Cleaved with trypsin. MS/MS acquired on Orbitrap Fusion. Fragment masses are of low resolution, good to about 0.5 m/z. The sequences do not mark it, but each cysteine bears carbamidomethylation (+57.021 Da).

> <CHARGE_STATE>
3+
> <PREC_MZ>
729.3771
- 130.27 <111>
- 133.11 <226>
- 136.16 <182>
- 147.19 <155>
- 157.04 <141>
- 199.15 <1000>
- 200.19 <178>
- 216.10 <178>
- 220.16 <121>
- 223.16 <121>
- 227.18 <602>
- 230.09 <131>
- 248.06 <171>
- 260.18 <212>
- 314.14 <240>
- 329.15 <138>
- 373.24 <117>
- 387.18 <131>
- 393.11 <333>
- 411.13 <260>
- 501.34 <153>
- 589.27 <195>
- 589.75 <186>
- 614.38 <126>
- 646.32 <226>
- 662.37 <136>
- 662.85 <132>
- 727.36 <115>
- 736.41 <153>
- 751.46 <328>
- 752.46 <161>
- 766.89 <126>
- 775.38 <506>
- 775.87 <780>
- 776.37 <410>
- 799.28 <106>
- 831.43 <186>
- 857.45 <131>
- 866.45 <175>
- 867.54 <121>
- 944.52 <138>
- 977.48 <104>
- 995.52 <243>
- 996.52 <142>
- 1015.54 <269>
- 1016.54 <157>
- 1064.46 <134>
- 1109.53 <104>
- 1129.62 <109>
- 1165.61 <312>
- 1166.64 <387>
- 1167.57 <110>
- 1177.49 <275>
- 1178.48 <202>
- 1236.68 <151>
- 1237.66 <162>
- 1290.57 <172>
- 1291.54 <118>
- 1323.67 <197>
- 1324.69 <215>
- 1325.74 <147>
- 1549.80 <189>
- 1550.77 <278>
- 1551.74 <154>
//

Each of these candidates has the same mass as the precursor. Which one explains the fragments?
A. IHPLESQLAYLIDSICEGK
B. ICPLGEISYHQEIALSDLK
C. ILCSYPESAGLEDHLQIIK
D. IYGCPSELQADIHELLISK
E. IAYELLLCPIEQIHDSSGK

Answer: C, ILCSYPESAGLEDHLQIIK. Matching b and y ions: 2 for A, 5 for B, 18 for C, 2 for D and 2 for E.

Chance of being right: 99%
Marked peaks: 136.16 [Imm-Y] | 147.19 [y1] | 199.15 [a2] | 227.18 [b2] | 260.18 [y2] | 373.24 [y3] | 387.18 [b3] | 501.34 [y4] | 614.38 [y5] | 662.37 [y12^2] | 727.36 [y13^2] | 751.46 [y6] | 752.46 [y6 iso1] | 775.87 [y14^2] | 866.45 [y7] | 867.54 [y7 iso1] | 977.48 [y8-H2O] | 995.52 [y8] | 996.52 [y8 iso1] | 1165.61 [y10] | 1236.68 [y11] | 1323.67 [y12] | 1549.80 [y14]